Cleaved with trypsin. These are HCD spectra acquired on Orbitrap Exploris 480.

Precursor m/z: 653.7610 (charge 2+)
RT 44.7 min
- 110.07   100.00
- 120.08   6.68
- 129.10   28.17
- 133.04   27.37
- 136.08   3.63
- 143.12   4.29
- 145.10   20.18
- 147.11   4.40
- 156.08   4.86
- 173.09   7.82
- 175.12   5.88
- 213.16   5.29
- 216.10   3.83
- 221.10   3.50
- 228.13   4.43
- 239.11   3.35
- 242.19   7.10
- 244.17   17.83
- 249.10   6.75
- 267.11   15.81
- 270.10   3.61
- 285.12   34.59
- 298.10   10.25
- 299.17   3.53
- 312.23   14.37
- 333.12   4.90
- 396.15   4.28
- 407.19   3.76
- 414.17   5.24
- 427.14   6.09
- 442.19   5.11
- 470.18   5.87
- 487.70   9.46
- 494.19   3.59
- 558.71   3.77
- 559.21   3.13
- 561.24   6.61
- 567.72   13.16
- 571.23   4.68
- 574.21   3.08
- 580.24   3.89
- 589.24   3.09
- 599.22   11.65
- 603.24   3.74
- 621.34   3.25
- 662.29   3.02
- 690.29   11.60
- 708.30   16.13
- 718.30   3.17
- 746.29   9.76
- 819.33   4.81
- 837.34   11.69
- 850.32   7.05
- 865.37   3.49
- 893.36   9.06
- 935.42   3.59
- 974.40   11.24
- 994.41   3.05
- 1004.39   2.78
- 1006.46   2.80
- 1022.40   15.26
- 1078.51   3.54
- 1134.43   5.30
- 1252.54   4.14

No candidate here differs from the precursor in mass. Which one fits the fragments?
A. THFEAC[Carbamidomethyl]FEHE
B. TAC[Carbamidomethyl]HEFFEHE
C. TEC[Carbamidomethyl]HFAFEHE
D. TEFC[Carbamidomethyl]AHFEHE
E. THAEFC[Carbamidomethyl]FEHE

TAC[Carbamidomethyl]HEFFEHE, option B. The counts of b and y ions that match are 8 for A, 17 for B, 7 for C, 7 for D and 8 for E.

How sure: 99%
Fragment assignments: 285.12 = y2+; 561.24 = y4+; 708.30 = y5+; 837.34 = y6+; 974.40 = y7+; 487.70 = y7++; 1134.43 = y8+; 567.72 = y8++; 603.24 = y9++; 173.09 = b2+; 333.12 = b3+; 470.18 = b4+; 599.22 = b5+; 746.29 = b6+; 893.36 = b7+; 1022.40 = b8+; 580.24 = b9++; 267.11 = y2-H2O+; 396.15 = y3-H2O+; 690.29 = y5-H2O+; 819.33 = y6-H2O+; 558.71 = y8-H2O++; 1004.39 = b8-H2O+; 571.23 = b9-H2O++; 145.10 = a2+; 442.19 = a4+; 718.30 = a6+; 865.37 = a7+; 994.41 = a8+; 270.10 = C[Carbamidomethyl]H-CO internal; 298.10 = C[Carbamidomethyl]H internal; 427.14 = C[Carbamidomethyl]HE internal; 574.21 = C[Carbamidomethyl]HEF internal; 110.07 = imm. H; 120.08 = imm. F; 133.04 = imm. C(cam)